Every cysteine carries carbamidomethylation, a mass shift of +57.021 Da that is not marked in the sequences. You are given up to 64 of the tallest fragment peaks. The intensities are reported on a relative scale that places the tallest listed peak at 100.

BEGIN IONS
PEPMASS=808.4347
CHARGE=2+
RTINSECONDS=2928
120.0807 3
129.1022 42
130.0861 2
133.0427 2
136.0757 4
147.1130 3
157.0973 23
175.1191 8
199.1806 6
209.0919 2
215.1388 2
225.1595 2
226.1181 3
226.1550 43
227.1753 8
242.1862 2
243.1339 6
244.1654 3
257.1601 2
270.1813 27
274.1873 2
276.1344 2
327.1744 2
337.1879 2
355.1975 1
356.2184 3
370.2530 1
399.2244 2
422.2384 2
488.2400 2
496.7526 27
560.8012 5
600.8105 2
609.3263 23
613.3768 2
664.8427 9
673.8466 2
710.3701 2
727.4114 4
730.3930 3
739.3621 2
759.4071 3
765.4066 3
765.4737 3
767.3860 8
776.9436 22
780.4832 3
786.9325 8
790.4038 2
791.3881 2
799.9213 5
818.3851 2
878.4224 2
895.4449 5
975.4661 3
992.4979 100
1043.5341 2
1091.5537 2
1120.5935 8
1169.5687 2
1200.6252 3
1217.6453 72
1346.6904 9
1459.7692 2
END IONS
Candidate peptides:
  (+43.01)-LLEPKPQGCYLVR, 99%
Modified residues: carbamylation on the N-terminus | Precursor mass error: -0.2 ppm | Intensity explained: 82% | Taxon: Homo sapiens
Ions assigned:
* 129.1022 = a1
* 133.0427 = imm(C(cam))
* 136.0757 = imm(Y)
* 157.0973 = b1
* 175.1191 = y1
* 215.1388 = int(LE-CO)
* 226.1181 = int(PQ)
* 226.1550 = int(PK)
* 242.1862 = a2
* 243.1339 = int(LE)
* 257.1601 = y2-NH3
* 270.1813 = b2
* 274.1873 = y2
* 337.1879 = int(EPK-H2O)
* 355.1975 = int(EPK)
* 399.2244 = b3
* 488.2400 = y8-NH3²⁺
* 496.7526 = y8²⁺
* 560.8012 = y9²⁺
* 600.8105 = y10-NH3²⁺
* 609.3263 = y10²⁺
* 664.8427 = y11-H2O²⁺
* 673.8466 = y11²⁺
* 710.3701 = y5
* 730.3930 = y12²⁺
* 767.3860 = y6
* 799.9213 = prec-NH3²⁺
* 878.4224 = y7-NH3
* 895.4449 = y7
* 975.4661 = y8-NH3
* 992.4979 = y8
* 1120.5935 = y9
* 1200.6252 = y10-NH3
* 1217.6453 = y10
* 1346.6904 = y11
* 1459.7692 = y12

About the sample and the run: The sample was prepared from Homo sapiens. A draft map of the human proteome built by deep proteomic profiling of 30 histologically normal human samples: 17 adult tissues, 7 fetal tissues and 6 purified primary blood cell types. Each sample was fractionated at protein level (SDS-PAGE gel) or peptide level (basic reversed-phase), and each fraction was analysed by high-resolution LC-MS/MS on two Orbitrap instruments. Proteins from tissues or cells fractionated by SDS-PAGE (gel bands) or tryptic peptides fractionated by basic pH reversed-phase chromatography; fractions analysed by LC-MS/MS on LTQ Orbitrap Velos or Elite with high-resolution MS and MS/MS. Sample conditions: clinical group: histologically normal; time: adult; material: natural killer cells; extract: basic reversed-phase peptide fractionation; method: basic reversed-phase fractionation, LTQ Orbitrap Elite; fraction: 01. The proteins underwent trypsin digestion. The method of fragmentation was HCD.